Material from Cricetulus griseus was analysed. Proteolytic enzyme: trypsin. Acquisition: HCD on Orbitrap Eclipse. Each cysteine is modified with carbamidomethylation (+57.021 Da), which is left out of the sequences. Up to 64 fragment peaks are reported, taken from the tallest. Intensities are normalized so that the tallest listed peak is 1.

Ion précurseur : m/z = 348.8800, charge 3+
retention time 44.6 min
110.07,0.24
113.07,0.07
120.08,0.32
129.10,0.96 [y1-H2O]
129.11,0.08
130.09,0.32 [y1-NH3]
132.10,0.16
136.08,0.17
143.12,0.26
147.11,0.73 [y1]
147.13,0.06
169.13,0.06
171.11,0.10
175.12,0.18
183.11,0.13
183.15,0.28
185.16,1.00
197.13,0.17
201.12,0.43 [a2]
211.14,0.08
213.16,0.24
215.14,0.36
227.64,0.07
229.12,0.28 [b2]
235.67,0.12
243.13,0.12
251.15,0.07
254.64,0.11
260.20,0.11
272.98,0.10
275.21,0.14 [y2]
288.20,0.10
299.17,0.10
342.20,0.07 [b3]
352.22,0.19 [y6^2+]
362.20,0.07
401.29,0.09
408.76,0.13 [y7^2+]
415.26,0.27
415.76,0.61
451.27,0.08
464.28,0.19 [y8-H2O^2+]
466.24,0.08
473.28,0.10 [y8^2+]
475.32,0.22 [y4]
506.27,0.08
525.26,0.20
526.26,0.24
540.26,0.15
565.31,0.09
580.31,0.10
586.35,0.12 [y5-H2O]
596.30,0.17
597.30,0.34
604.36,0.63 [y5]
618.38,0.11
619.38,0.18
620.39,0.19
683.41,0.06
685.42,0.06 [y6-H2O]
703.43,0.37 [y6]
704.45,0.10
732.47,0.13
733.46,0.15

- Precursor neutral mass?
  The calculation (m/z − 1.00728) × 3 returns 1043.618 Da.

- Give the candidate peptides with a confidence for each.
  VELVESLKK
Certainty: almost certain

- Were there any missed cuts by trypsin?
  1 left uncut: after K8.

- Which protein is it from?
  Lipid droplet-regulating VLDL assembly factor AUP1 (Aup1, A0A8C2QH76), residues 165 to 173.